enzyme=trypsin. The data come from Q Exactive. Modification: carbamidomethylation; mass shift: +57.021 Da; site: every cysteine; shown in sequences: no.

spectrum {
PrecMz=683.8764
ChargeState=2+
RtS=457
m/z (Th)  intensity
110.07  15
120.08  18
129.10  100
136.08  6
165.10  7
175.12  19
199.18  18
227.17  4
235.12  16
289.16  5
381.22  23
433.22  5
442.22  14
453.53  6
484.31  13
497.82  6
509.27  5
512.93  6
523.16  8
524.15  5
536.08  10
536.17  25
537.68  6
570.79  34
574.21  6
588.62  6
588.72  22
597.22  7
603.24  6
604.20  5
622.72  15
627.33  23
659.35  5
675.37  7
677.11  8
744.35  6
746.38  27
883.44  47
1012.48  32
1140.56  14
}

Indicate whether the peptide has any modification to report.
None.

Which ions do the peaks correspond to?
immonium H at 110.07 | y1 at 175.12 | a2 at 199.18 | b2 at 227.17 | y2 at 289.16 | y7-H2O^2+ at 433.22 | y7^2+ at 442.22 | b4 at 484.31 | y9^2+ at 570.79 | y10^2+ at 627.33 | y5 at 659.35 | precursor-NH3^2+ at 675.37 | y6 at 746.38 | y7 at 883.44 | y8 at 1012.48 | y9 at 1140.56

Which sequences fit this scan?
#1 LLKEHSELQNR (confidence 0.99)